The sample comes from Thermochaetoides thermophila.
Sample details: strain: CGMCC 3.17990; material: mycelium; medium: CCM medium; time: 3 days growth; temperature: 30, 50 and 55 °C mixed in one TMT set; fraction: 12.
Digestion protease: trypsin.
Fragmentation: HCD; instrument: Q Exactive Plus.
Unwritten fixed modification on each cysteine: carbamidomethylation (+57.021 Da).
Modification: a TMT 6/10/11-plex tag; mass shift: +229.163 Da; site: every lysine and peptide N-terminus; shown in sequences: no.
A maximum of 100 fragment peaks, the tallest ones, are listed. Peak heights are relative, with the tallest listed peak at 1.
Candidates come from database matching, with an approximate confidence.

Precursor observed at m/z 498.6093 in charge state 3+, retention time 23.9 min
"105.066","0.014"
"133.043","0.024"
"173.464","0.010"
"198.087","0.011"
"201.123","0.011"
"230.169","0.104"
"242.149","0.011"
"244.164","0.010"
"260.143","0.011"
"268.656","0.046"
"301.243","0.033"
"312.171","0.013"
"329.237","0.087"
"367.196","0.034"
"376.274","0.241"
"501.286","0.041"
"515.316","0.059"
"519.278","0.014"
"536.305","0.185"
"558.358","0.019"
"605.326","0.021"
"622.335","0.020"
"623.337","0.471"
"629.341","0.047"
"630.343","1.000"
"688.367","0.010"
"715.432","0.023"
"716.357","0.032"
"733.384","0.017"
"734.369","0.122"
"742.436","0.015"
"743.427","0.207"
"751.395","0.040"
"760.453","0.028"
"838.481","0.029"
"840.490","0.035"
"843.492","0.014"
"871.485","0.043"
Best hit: VWDLQSCK
Chance of being right: 0.99
Monoisotopic mass: 1492.8114 Da; Precursor error: -3.5 ppm; Matched intensity: 89%; Protein's organism: Chaetomium thermophilum; Order not shown by the fragments: none
Peak annotations: [(133.043, "imm C(cam)"), (230.169, "whole tag"), (242.149, "LQ internal"), (260.143, "y(2)-NH3²⁺"), (268.656, "y(2)²⁺"), (301.243, "a(1)"), (312.171, "y(3)²⁺"), (329.237, "b(1)"), (367.196, "y(4)-H2O²⁺"), (376.274, "y(1)"), (515.316, "b(2)"), (519.278, "y(2)-NH3"), (536.305, "y(2)"), (605.326, "y(3)-H2O"), (623.337, "y(3)"), (630.343, "b(3)"), (715.432, "a(4)"), (733.384, "y(4)-H2O"), (734.369, "y(4)-NH3"), (743.427, "b(4)"), (751.395, "y(4)"), (843.492, "a(5)"), (871.485, "b(5)")]